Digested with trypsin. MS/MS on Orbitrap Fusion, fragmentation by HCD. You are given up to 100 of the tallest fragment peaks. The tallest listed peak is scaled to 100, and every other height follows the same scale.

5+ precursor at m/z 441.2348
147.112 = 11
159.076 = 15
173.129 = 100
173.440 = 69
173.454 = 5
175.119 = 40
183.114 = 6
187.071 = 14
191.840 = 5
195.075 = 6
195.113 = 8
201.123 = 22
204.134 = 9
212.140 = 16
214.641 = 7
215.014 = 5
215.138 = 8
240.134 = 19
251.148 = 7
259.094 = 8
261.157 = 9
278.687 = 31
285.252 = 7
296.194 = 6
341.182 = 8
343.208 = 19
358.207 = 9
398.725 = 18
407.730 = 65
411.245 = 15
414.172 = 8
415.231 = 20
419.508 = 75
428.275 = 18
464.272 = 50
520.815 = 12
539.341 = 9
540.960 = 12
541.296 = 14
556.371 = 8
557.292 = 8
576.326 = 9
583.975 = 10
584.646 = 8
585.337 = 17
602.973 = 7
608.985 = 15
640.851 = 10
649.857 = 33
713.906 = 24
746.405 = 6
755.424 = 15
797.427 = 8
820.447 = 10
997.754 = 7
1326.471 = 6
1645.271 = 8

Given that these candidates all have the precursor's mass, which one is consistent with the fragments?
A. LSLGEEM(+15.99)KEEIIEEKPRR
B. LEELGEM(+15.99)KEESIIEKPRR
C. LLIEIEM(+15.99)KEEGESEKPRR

Best fit: A
Matching b and y ions: 13 for A, 6 for B and 6 for C.

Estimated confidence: 99%
Fragment matches:
| m/z | ion |
|---|---|
| 175.119 | y1 |
| 428.275 | y3 |
| 214.641 | y3(2+) |
| 556.371 | y4 |
| 278.687 | y4(2+) |
| 343.208 | y5(2+) |
| 407.730 | y6(2+) |
| 464.272 | y7(2+) |
| 520.815 | y8(2+) |
| 585.337 | y9(2+) |
| 649.857 | y10(2+) |
| 713.906 | y11(2+) |
| 201.123 | b2 |
| 411.245 | y3-NH3 |
| 539.341 | y4-NH3 |
| 797.427 | y6-NH3 |
| 398.725 | y6-H2O(2+) |
| 576.326 | y9-H2O(2+) |
| 640.851 | y10-H2O(2+) |
| 183.114 | b2-H2O |
| 296.194 | b3-H2O |
| 173.129 | a2 |
| 159.076 | internal GE-CO |
| 187.071 | internal GE |
| 259.094 | internal EE |